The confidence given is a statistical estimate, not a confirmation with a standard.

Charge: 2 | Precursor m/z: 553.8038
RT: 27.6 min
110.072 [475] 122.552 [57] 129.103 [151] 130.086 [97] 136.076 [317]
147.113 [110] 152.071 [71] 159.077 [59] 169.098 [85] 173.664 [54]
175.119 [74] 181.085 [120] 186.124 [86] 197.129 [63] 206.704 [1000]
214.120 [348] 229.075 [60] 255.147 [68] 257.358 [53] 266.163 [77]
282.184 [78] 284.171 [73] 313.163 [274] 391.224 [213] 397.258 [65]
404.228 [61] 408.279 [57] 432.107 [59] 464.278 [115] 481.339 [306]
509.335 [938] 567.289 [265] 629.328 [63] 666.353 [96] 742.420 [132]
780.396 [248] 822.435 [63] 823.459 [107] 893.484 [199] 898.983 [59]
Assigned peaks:
y1 +R: 175.119
y4 +ATG: 404.228
y5 +Y: 567.289
y6 +V: 666.353
y7 +N: 780.396
y8 +L: 893.484
b2 +VN: 214.120
a2: 186.124
imm. Y: 136.076
Leading candidate: VNLNVYATGR, 0.99
Theoretical neutral mass: 1105.5880 Da
Species: Pyrococcus furiosus
Stretches of unproven order: V1-N2, A7-G9

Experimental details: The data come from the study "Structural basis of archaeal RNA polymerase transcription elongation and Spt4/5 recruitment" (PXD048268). Taxonomy: Pyrococcus furiosus. The sample: strain: HisOnly; material: His-tag affinity eluate from cell lysate; genotype: plasmid expressing 6xHis-tag only; treatment: pulldown bait: His-tag only (control); time: 12 hours growth; medium: half-strength SME with yeast extract, peptone, pyruvate; setting: 95 °C, anaerobic. The proteins underwent trypsin digestion. MS used: Q Exactive HF.